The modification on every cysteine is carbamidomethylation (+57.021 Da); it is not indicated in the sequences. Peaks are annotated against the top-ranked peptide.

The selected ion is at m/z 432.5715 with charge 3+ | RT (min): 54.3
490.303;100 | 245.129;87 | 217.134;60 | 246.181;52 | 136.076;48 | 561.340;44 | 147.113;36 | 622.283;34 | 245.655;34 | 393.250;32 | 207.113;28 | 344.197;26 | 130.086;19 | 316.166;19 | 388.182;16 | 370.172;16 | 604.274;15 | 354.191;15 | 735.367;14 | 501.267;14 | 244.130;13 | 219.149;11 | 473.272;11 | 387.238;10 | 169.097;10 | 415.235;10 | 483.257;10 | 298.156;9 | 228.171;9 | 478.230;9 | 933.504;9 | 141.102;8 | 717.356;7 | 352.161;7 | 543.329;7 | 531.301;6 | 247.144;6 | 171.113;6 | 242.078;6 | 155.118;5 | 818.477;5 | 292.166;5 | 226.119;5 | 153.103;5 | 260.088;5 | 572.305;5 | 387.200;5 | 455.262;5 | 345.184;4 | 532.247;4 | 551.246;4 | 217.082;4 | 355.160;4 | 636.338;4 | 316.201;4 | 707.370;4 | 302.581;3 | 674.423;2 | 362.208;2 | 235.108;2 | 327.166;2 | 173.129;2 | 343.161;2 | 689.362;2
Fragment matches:
- y(1) +K, 147.113
- y(2) +V, 246.181
- y(3) +F, 393.250
- y(4) +P, 490.303
- y(4) 2+, 245.655
- y(5) +A, 561.340
- y(6) +I, 674.423
- y(8) +GS, 818.477
- y(9) +D, 933.504
- y(10) 2+ +K, 531.301
- b(2) +AY, 235.108
- b(4) +KD, 478.230
- b(6) +GS, 622.283
- b(7) +I, 735.367
- y(1)-NH3, 130.086
- y(2)-H2O, 228.171
- y(4)-NH3, 473.272
- b(6)-H2O, 604.274
- b(7)-H2O, 717.356
- a(2), 207.113
- a(7), 707.370
- int. AP-CO, 141.102
- int. AP, 169.097
- int. PF-CO, 217.134
- int. FV-CO, 219.149
- int. DGS-H2O, 242.078
- int. KD, 244.130
- int. PF, 245.129
- int. FV, 247.144
- int. DGS, 260.088
- int. YK, 292.166
- int. APF, 316.166
- int. PFV, 344.197
- int. KDGS, 388.182
- int. APFV, 415.235
- immonium Y, 136.076
Proposed peptide: AYKDGSIAPFVK
Conf.: 0.99
Modifications: none
Calculated monoisotopic mass: 1294.6921 Da
Precursor mass error: +0.4 ppm
Intensity explained: 83%
Bonds covered: 9 of 11
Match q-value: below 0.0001
From protein: Protein disulfide-isomerase (KK1_003181, A0A151SQ13)
Protein's organism: Cajanus cajan
Measured neutral mass: 1294.693 Da

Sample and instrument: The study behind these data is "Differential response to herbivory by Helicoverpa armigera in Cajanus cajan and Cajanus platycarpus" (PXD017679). The sample material stems from Cajanus cajan. Conditions of this sample: material: leaf. Proteolytic enzyme: trypsin. The instrument was Q Exactive HF.